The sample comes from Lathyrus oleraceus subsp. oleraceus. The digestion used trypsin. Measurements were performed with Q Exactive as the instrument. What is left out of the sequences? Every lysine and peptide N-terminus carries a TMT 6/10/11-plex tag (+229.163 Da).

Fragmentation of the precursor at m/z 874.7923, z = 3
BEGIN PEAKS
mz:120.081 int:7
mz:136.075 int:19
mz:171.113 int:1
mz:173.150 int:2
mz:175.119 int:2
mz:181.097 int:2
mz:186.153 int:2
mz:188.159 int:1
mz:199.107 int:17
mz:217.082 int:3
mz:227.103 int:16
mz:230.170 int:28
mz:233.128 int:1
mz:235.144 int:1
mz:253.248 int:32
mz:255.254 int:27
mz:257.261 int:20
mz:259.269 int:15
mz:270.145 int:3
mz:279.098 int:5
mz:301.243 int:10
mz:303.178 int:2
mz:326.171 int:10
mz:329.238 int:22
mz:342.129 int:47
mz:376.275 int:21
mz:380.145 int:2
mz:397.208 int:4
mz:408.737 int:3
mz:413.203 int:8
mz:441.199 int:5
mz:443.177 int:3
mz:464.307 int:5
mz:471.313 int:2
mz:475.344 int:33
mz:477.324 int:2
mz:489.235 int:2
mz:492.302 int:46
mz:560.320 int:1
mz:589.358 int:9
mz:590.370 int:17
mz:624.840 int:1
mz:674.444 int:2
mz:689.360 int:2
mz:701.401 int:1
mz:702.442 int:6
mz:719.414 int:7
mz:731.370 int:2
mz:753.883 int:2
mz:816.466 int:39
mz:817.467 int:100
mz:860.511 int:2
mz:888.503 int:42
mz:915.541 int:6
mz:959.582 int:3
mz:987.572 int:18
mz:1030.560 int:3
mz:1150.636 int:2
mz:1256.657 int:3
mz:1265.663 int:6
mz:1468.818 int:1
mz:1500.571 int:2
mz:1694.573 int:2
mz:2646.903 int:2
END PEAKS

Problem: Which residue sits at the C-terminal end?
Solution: The residue is lysine (K).

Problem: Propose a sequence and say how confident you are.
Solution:
1. VYPLDAVYDTPEDVPEDVK, probability 0.99

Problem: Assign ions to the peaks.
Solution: 136.075 is immonium Y; 171.113 is internal-AV; 181.097 is internal-TP-H2O; 199.107 is internal-TP; 217.082 is internal-DT; 227.103 is internal-PE; 230.170 is whole tag; 279.098 is internal-YD; 301.243 is a1; 326.171 is internal-PLD; 329.238 is b1; 342.129 is internal-PED; 376.275 is y1; 380.145 is internal-YDT; 397.208 is internal-PLDA; 408.737 is y5²⁺; 441.199 is internal-PEDV; 443.177 is internal-DTPE; 464.307 is a2; 475.344 is y2; 489.235 is internal-YPLD; 492.302 is b2; 589.358 is b3; 590.370 is y3; 674.444 is a4; 701.401 is y4-H2O; 702.442 is b4; 719.414 is y4; 816.466 is y5; 817.467 is b5; 860.511 is a6; 888.503 is b6; 915.541 is y6; 959.582 is a7; 987.572 is b7; 1030.560 is y7; 1150.636 is b8; 1256.657 is y9; 1265.663 is b9

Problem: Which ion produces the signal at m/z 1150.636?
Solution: Peak at m/z 1150.636, assigned b8: the first 8 residues (VYPLDAVY), charge 1+.